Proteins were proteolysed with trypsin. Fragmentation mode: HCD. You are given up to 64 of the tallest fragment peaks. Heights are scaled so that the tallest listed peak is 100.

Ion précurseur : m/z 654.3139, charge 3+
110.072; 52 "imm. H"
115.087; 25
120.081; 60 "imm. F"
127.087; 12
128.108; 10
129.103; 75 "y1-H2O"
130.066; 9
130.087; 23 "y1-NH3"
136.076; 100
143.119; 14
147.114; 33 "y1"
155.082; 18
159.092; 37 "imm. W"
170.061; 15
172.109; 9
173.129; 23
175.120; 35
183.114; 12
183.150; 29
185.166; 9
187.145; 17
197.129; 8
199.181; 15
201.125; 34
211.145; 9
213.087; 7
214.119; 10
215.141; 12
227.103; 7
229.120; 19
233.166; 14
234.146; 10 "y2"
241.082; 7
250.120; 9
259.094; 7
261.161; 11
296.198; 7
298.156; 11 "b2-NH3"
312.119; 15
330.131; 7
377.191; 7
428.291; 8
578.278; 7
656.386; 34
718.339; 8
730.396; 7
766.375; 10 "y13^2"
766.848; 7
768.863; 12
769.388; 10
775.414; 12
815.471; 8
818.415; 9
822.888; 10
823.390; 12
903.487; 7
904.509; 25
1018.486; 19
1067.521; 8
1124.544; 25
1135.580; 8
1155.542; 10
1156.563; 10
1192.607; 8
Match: WKDIVDFDDHLDDISK
Est. probability: 60%
Competing matches: something else, 40%